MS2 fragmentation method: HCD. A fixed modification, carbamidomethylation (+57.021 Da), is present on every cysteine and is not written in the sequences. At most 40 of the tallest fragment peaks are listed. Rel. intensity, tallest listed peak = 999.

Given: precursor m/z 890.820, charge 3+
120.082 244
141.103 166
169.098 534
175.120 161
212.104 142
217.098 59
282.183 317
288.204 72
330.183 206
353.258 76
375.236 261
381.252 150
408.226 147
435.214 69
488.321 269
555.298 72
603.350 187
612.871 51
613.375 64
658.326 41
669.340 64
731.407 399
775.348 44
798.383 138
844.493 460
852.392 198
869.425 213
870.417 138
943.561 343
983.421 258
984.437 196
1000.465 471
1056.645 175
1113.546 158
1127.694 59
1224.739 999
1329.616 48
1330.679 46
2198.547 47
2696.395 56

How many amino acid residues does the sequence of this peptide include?
Number of residues: 24.

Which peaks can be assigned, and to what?
imm(F) 120.082; int(PA-CO) 141.103; int(PA) 169.098; y1 175.120; b2 212.104; int(PAI) 282.183; y2 288.204; y3 375.236; int(VPAI) 381.252; b4 408.226; y4 488.321; b5 555.298; y5 603.350; y11²⁺ 612.871; y11²⁺ iso1 613.375; int(PVFNEA) 658.326; b6 669.340; y6 731.407; b7 798.383; y7 844.493; b8-NH3 852.392; b8 869.425; y8 943.561; b9 1000.465; y9 1056.645; b10 1113.546; y10 1127.694; y11 1224.739

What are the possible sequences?
PNPVFNEAMIFSVPAIVLQDLSLR - 99%

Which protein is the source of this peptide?
Synaptotagmin-12 (SYT12, Q8IV01), residues 346 to 369.

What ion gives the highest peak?
Assignment for m/z 1224.739: y11, i.e. the last 11 residues (PAIVLQDLSLR), charge 1+.

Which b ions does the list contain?
b2, b4, b5, b6, b7, b8, b9 and b10.